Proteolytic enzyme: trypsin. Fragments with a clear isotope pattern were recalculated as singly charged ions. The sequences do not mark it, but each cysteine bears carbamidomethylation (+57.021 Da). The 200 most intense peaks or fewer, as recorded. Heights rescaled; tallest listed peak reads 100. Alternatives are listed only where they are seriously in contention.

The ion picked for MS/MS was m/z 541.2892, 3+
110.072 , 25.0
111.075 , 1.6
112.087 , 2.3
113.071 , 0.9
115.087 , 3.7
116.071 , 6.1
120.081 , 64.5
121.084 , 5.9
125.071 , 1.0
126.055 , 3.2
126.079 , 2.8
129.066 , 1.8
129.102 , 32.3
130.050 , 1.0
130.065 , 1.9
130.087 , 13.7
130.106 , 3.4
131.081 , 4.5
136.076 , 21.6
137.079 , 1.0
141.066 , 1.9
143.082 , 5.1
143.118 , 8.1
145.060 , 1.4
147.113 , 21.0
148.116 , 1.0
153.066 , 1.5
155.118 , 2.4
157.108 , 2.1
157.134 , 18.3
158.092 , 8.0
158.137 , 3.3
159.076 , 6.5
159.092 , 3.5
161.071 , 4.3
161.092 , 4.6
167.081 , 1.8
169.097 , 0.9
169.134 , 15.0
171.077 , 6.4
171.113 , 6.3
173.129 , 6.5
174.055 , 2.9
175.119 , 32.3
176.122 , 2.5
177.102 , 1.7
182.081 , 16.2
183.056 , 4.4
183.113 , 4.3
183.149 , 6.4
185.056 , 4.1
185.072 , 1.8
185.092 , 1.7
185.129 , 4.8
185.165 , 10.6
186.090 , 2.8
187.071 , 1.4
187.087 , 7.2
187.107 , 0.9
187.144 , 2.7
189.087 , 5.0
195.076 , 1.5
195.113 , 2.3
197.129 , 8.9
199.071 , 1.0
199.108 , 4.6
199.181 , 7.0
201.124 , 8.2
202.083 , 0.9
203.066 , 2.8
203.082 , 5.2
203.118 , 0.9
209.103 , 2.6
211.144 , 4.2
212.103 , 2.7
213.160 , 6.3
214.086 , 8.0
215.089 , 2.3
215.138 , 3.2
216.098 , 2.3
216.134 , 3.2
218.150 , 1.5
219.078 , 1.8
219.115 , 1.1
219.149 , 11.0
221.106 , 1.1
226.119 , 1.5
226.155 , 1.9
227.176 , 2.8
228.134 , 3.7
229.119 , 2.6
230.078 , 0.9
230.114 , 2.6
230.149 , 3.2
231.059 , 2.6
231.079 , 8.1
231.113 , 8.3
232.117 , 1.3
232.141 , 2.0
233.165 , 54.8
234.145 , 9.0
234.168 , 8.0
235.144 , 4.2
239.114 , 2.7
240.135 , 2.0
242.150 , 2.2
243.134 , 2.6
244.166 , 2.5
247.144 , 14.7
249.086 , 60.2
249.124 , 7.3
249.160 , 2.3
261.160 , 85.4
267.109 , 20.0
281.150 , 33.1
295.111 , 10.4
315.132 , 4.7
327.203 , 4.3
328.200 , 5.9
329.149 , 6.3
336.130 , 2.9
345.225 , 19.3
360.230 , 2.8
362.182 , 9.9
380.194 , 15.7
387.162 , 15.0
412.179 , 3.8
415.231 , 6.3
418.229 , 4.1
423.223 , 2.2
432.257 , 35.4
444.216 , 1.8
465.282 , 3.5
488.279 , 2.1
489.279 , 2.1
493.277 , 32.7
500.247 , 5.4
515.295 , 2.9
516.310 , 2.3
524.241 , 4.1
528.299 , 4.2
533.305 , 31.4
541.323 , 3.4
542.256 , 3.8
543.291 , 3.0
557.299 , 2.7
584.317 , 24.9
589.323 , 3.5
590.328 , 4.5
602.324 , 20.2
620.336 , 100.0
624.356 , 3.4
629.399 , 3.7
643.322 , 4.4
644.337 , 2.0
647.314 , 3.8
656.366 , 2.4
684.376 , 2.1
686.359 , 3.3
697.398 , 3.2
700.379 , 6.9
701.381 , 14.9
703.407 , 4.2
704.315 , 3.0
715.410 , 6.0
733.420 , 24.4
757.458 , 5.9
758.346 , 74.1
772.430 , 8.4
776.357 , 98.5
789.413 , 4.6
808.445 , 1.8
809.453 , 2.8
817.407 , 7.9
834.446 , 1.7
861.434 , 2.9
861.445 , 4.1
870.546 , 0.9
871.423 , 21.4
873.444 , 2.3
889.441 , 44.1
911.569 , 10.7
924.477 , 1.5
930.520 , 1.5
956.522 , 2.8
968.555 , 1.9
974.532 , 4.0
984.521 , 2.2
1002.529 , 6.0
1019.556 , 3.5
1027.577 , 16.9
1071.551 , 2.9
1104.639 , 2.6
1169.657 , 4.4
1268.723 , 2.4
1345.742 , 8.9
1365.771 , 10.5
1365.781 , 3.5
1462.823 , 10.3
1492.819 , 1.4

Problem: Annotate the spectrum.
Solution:
mz,ion
175.119,y1
345.225,y3
432.257,y4
533.305,y5
620.336,y6
733.420,y7
1345.742,y12
1492.819,y13
776.357,b6
889.441,b7
1002.529,b8
157.108,y1-H2O
158.092,y1-NH3
328.200,y3-NH3
415.231,y4-NH3
515.295,y5-H2O
602.324,y6-H2O
715.410,y7-H2O
528.299,b4-H2O
643.322,b5-H2O
758.346,b6-H2O
871.423,b7-H2O
984.521,b8-H2O
1071.551,b9-H2O
249.124,a2
861.445,a7
974.532,a8
143.118,GI-CO internal
145.060,SG internal
161.092,ST-CO internal
171.077,ST-H2O internal
171.113,GI internal
173.129,LS-CO internal
183.113,LS-H2O internal
189.087,ST internal
199.181,IL-CO internal
201.124,LS internal
203.066,DD-CO internal
227.176,IL internal
229.119,DI internal
231.059,DD internal
233.165,FI-CO internal
261.160,FI internal
387.162,RDD internal
500.247,IRDD internal
112.087,immonium R-NH3
120.081,immonium F
121.084,immonium F isotope
176.122,y1 isotope
234.168,FI-CO internal isotope

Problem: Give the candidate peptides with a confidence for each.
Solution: EFIRDDILSTSGIR - 99%

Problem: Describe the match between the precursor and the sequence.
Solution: The mass error is -0.8 ppm, as the calculated m/z is 541.2897.

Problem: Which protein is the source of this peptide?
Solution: Uncharacterized protein LOC118275069 (LOC118275069, A0A9R0EPK9, Spodoptera frugiperda), residues 2189 to 2202 (not unique: other genes encoding it, 1).

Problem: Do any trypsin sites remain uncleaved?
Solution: 1, namely after R4.